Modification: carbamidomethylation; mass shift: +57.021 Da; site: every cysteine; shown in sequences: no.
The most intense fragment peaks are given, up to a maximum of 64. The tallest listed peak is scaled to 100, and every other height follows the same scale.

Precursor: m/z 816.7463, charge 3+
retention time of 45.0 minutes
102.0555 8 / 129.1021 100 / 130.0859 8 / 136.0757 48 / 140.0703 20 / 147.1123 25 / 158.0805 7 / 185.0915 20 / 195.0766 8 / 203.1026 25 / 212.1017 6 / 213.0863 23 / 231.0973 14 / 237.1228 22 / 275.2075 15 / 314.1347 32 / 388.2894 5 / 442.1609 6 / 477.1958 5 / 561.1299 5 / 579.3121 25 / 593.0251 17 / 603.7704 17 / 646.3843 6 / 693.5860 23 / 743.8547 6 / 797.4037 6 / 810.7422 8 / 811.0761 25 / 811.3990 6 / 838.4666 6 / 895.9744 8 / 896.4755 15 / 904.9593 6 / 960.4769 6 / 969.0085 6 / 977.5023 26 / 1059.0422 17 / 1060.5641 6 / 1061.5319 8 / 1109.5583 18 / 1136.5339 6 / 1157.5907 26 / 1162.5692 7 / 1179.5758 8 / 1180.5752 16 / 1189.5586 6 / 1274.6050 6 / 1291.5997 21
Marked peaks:
| m/z | ion |
|---|---|
| 129.1021 | y1-H2O |
| 136.0757 | imm Y |
| 314.1347 | b3-H2O |
| 977.5023 | y17²⁺ |
| 203.1026 | a2 |
| 579.3121 | y10²⁺ |
| 811.0761 | precursor-NH3³⁺ |
| 147.1123 | y1 |
| 213.0863 | b2-H2O |
| 1291.5997 | b11 |
| 1109.5583 | y19²⁺ |
| 1059.0422 | y18²⁺ |
| 275.2075 | y2 |
| 896.4755 | y16²⁺ 13C |
| 231.0973 | b2 |
| 130.0859 | y1-NH3 |
| 102.0555 | a1 |
| 810.7422 | precursor-H2O³⁺ |
| 895.9744 | y16²⁺ |
| 212.1017 | internal PN |
| 1060.5641 | y9 |
| 646.3843 | y5 |
| 969.0085 | y17-NH3²⁺ |
| 1274.6050 | b11-NH3 |
| 388.2894 | y3 |
| 477.1958 | b4-H2O |
Possible peptides:
* ETTYYDVLGVKPNATQEELKK with a sodium ion in place of a proton (+21.982 Da); the site is not settled, 90%
Source protein: DnaJ homolog subfamily A member 1 (DNAJA1, P31689); Position in protein: 4-24; Organism: Homo sapiens

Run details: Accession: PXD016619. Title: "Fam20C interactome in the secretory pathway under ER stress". Derived from Homo sapiens. Conditions of this sample: strain: HepG2; material: cells; genotype: FLAG-tagged Fam20C overexpression; extract: anti-FLAG immunoprecipitation, in-gel digest. The proteins had been digested by trypsin. Recorded with HCD fragmentation (instrument: Q Exactive).